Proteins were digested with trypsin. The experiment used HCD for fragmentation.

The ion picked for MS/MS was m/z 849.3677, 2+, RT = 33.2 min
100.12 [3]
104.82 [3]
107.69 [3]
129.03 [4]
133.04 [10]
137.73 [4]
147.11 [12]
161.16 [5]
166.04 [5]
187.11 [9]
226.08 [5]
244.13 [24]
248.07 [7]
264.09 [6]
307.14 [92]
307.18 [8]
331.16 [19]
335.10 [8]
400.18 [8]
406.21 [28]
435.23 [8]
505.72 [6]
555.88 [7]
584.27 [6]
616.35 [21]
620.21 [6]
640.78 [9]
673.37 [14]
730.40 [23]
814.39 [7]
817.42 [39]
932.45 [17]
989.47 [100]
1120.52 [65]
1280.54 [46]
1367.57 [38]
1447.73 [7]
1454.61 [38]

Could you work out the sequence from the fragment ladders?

The precursor at m/z 849.3677 with charge 2+ has a neutral mass of 1696.721 Da.

We read the y series from the C-terminus, starting from water plus a proton (19.018):
y1 147.11: +128.09 = K
y2 307.14: +160.03 = C(+57.02)
y3 406.21: +99.07 = V
y5 616.35: +210.14 = possibly L/I + P
y6 673.37: +57.02 = G
y7 730.40: +57.03 = G
y8 817.42: +87.02 = S
y9 932.45: +115.03 = D
y10 989.47: +57.02 = G
y11 1120.52: +131.05 = M
y12 1280.54: +160.02 = C(+57.02)
y13 1367.57: +87.03 = S
y14 1454.61: +87.04 = S
Delta mass, final y ion to intact peptide (MH+): 243.12 = possibly D + K, or G + W, or R + S

Start at 1.007 (a proton) and follow the b series from the N-terminus:
b ion 244.13: +243.12 = possibly D + K, or R + S
b ion 331.16: +87.03 = S

Sequence with mass gaps: <gap 243.12>SSC(+57.02)MGDSGG<gap 210.14>VC(+57.02)K.

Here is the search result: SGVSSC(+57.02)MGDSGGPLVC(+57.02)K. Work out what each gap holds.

Gap 243.12 -> SGV (243.122)
Gap 210.14 -> PL (210.137)
Whole peptide: calculated 1696.722 Da, measured 1696.721.

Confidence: 0.99
Fragment assignments: 147.11 = y1 | 307.14 = y2 | 406.21 = y3 | 616.35 = y5 | 673.37 = y6 | 730.40 = y7 | 817.42 = y8 | 932.45 = y9 | 989.47 = y10 | 1120.52 = y11 | 1280.54 = y12 | 640.78 = y12++ | 1367.57 = y13 | 1454.61 = y14 | 244.13 = b3 | 331.16 = b4 | 400.18 = b5-H2O | 187.11 = internal VS | 248.07 = internal SC(+57.02) | 335.10 = internal SSC(+57.02) | 133.04 = Imm-C(cam)